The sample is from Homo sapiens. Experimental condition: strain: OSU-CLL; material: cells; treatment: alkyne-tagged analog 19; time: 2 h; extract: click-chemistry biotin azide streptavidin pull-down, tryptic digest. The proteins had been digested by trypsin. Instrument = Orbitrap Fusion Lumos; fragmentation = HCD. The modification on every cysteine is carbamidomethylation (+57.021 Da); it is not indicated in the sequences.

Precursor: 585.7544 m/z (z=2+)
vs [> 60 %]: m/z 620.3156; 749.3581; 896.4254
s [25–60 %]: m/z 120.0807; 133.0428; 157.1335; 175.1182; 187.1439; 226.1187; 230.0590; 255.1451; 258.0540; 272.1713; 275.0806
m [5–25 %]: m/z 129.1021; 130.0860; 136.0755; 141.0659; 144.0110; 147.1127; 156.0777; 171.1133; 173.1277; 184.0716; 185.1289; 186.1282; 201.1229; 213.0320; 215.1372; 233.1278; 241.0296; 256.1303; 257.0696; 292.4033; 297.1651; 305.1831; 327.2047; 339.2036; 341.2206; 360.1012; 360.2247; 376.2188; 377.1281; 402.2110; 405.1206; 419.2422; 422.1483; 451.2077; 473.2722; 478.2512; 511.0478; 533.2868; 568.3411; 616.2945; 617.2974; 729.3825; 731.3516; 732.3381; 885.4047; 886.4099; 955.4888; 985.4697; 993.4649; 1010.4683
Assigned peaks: immonium F 120.0807, a1 133.0428, y1 175.1182, y2-NH3 255.1451, b2-H2O 257.0696, b2-NH3 258.0540, y2 272.1713, b2 275.0806, y3-NH3 402.2110, b3-NH3 405.1206, y3 419.2422, b3 422.1483, y4 533.2868, y5 620.3156, y6-H2O 731.3516, y6-NH3 732.3381, y6 749.3581, y7 896.4254, y8 1010.4683
Top candidate: CNFESNFPR (99%)
Modified residues: only the fixed ones; Molecular formula: C50H71N15O16S; Bonds covered: 8 of 8; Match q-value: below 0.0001; Neutral mass: 1169.494 Da; Order taken from the database: none